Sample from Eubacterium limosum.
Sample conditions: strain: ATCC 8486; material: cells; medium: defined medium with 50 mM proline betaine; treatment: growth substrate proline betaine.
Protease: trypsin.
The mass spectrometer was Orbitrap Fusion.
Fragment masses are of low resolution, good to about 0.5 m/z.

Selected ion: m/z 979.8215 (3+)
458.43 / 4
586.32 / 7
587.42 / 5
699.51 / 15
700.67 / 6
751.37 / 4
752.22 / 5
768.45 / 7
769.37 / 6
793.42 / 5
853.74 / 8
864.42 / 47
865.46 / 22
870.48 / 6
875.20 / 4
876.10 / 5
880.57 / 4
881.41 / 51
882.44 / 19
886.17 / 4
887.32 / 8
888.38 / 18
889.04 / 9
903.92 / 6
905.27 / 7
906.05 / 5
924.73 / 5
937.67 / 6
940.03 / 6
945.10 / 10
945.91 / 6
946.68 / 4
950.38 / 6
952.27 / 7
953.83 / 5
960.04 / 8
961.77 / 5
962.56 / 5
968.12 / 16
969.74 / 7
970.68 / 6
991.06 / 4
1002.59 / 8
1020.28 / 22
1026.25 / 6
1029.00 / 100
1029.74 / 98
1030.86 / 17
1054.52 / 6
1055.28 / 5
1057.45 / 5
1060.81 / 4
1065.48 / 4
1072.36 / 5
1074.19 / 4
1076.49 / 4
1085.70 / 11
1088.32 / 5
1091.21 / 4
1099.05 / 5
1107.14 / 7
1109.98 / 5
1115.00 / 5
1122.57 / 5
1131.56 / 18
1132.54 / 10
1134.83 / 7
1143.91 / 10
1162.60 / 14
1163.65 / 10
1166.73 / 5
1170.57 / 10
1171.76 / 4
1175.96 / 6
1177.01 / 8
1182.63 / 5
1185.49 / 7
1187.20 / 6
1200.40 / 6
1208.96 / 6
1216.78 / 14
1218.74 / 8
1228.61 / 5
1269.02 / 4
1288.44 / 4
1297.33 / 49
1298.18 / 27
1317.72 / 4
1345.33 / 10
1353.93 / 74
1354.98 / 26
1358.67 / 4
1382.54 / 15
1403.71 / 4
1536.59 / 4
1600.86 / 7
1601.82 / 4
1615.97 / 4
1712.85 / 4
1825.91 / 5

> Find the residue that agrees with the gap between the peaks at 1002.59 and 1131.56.
Observed 128.97, residue mass 129.04, matched to glutamate (E).

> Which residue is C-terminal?
The residue is arginine (R).

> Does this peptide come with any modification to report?
Modifications to report: none.

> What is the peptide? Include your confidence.
IDNYFDIPLANMQTAVEDGMIQIIGR
Match confidence: 0.99
Not ruled out: none

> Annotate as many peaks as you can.
458.43 (y4), 586.32 (y5), 699.51 (y6), 1002.59 (y9), 1131.56 (y10), 888.38 (y16^2), 1029.00 (y19^2), 1085.70 (y20^2), 1216.78 (y22^2), 881.41 (b7), 1162.60 (b10), 1054.52 (b19^2), 1177.01 (b21^2), 1297.33 (b23^2), 1353.93 (b24^2), 1382.54 (b25^2), 870.48 (y8-17), 1020.28 (y19-18^2), 751.37 (b6-17), 864.42 (b7-17), 700.67 (y6 iso1), 865.46 (b7-17 iso1), 882.44 (b7 iso1), 1132.54 (y10 iso1), 1163.65 (b10 iso1)